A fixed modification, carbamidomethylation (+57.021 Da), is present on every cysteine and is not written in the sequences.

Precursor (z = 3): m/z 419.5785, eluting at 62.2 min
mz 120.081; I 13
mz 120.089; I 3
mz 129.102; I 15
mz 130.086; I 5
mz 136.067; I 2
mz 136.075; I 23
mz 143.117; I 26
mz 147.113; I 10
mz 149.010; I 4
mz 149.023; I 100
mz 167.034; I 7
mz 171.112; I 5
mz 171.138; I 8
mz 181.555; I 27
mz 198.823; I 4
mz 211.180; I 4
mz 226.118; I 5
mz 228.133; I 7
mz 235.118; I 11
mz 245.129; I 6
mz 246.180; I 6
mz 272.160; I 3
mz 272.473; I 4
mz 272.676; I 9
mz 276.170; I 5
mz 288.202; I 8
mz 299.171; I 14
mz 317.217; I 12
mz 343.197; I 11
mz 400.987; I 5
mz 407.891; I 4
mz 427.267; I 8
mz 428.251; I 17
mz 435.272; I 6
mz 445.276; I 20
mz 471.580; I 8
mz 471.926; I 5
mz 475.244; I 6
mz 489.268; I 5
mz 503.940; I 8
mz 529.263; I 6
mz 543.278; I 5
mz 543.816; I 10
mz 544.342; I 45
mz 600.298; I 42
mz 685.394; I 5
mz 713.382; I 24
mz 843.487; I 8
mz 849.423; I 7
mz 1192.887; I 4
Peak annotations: 147.113 -> y1; 246.180 -> y2; 317.217 -> y3; 445.276 -> y4; 544.342 -> y5; 272.676 -> y5^2; 843.487 -> y8; 543.816 -> y10^2; 171.112 -> b2; 529.263 -> b5; 600.298 -> b6; 713.382 -> b7; 129.102 -> y1-H2O; 130.086 -> y1-NH3; 427.267 -> y4-H2O; 428.251 -> y4-NH3; 143.117 -> a2; 228.133 -> int(VQ); 299.171 -> int(VQA)
Assignment: GIDKDAIVQAVK (prob. 0.99)
Modified residues: none
Chemical formula: C55H97N15O18
Explained intensity: 48%
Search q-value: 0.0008
Taxon: Mus musculus

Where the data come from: Organism(s): Mus musculus. Recorded for this sample: strain: immortalized bone-marrow-derived macrophages (iBMDM); material: cells; genotype: AOAH knockout; treatment: Pam3CSK4 priming then transfected Kdo2-lipid A (double stimulation); time: 6 h priming then 24 h transfection. The peptides result from digestion with trypsin. Instrument = LTQ Orbitrap Elite; fragmentation = HCD.